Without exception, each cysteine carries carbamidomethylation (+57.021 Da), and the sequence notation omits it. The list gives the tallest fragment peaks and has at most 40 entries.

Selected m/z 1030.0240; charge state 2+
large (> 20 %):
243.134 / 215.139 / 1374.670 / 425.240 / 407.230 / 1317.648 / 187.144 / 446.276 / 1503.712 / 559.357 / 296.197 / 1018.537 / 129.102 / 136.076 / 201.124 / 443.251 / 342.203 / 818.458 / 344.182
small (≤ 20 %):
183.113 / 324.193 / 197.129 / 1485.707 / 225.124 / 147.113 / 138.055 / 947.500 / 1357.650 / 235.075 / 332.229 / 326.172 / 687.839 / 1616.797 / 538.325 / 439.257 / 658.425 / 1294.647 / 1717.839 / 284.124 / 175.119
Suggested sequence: ELVTLEGPSDAECVINGKK, very strong, 99%
PTMs: only the fixed ones | Molecular formula: C87H147N23O32S | Calculated mass: 2058.0303 Da | Precursor mass error: +1.5 ppm | Share of listed intensity explained: 80% | Backbone bonds with an ion: 14 of 18 | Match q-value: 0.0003 | Taxon: Treponema denticola | Precursor neutral mass: 2058.033 Da | Order not shown by the fragments: E1-L2, P8-D10, G17-K18
Identified fragments:
* 147.113 = y1
* 332.229 = y3
* 446.276 = y4
* 559.357 = y5
* 658.425 = y6
* 818.458 = y7
* 947.500 = y8
* 1018.537 = y9
* 1317.648 = y12
* 1374.670 = y13
* 687.839 = y13^2
* 1503.712 = y14
* 1616.797 = y15
* 1717.839 = y16
* 243.134 = b2
* 342.203 = b3
* 443.251 = b4
* 129.102 = y1-H2O
* 1357.650 = y13-NH3
* 1485.707 = y14-H2O
* 225.124 = b2-H2O
* 324.193 = b3-H2O
* 425.240 = b4-H2O
* 538.325 = b5-H2O
* 215.139 = a2
* 183.113 = VT-H2O internal
* 201.124 = VT internal
* 284.124 = EGP internal
* 326.172 = TLE-H2O internal
* 344.182 = TLE internal

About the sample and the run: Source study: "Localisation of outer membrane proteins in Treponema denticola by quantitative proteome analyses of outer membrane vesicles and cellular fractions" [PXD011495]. The sample originates from Treponema denticola ATCC 35405. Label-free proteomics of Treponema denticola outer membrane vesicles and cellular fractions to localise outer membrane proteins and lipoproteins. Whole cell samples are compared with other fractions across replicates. Recorded for this sample: strain: ATCC 35405. Peptides were generated by digestion with trypsin. MS2 spectra: HCD, acquired on Q Exactive.